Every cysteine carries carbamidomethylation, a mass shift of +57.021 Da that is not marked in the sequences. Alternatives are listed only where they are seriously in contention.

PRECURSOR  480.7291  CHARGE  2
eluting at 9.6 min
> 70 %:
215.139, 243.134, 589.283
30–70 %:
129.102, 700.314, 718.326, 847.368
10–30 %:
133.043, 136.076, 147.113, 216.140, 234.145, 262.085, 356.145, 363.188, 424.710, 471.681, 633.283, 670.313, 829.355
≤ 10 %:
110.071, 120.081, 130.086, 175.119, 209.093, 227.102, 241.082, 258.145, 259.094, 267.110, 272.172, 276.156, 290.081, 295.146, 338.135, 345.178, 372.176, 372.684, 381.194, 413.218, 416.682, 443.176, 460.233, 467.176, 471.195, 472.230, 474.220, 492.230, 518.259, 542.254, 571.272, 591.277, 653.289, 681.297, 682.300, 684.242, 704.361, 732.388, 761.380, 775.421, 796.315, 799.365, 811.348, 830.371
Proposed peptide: LEEPEESK
Chance of being right: 99%
Mods: none; Chemical formula: C40H65N9O18; Calculated mass: 959.4448 Da; Mass error: -1.2 ppm; Precursor neutral mass: 959.444 Da; Order taken from the database: none
Matched peaks: y1 +K (147.113) | y2 +S (234.145) | y3 +E (363.188) | y4 +E (492.230) | y5 +P (589.283) | y5++ (295.146) | y6 +E (718.326) | y7 +E (847.368) | b2 +LE (243.134) | b3 +E (372.176) | y1-H2O (129.102) | y1-NH3 (130.086) | y3-H2O (345.178) | y4-H2O (474.220) | y5-H2O (571.272) | y6-H2O (700.314) | y7-H2O (829.355) | a2 (215.139) | internal EP-H2O (209.093) | internal EP (227.102) | internal EE-H2O (241.082) | internal EE (259.094) | internal EEP-H2O (338.135) | internal EEP (356.145) | internal PEES (443.176)

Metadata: The sample was obtained from Mus musculus. The sample: material: primary myoblasts; genotype: floxed control (Tnf flox); time: 2 days differentiation; extract: cytoplasmic protein fraction. The sample was digested using trypsin. Acquired on Orbitrap Exploris 480 with HCD.